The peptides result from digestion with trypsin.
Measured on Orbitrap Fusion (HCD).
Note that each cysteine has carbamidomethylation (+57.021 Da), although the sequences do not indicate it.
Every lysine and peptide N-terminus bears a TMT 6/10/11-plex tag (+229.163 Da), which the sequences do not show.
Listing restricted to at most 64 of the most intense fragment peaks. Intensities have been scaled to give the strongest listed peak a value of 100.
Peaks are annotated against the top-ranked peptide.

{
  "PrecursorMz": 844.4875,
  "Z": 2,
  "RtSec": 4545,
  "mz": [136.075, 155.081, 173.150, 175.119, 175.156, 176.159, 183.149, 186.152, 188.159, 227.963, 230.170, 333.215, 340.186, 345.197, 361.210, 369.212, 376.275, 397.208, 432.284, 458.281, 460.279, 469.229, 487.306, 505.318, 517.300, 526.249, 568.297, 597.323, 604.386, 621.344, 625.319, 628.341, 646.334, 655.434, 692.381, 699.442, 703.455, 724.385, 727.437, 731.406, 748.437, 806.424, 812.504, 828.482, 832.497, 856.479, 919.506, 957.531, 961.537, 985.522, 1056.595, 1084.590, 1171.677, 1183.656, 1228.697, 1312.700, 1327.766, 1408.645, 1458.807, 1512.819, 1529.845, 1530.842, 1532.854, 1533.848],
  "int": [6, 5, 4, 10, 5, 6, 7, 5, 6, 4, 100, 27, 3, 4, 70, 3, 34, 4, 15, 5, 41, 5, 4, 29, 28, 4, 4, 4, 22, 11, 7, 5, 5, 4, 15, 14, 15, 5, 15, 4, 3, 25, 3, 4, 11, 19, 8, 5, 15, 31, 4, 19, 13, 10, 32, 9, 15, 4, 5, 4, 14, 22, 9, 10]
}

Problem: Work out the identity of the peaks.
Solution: 376.275 [y1]; 505.318 [y2]; 604.386 [y3]; 703.455 [y4]; 832.497 [y5]; 961.537 [y6]; 1171.677 [y8]; 1228.697 [y9]; 1327.766 [y10]; 361.210 [b1]; 460.279 [b2]; 517.300 [b3]; 727.437 [b5]; 856.479 [b6]; 985.522 [b7]; 1084.590 [b8]; 1183.656 [b9]; 1312.700 [b10]; 487.306 [y2-H2O]; 333.215 [a1]; 432.284 [a2]; 699.442 [a5]; 828.482 [a6]; 957.531 [a7]; 1056.595 [a8]; 155.081 [GP internal]; 340.186 [PIE internal]; 397.208 [GPIE internal]; 469.229 [PIEE internal]; 568.297 [PIEEV internal]; 230.170 [cleaved tag]

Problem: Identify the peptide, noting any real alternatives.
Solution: MVGPIEEVVEK, 99%

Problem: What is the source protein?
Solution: ATP synthase subunit beta, mitochondrial (ATPsynbeta, Q05825), residues 486 to 496; number of other genes with the same peptide: 1.

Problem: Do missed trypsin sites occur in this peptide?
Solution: Missed cleavages: none.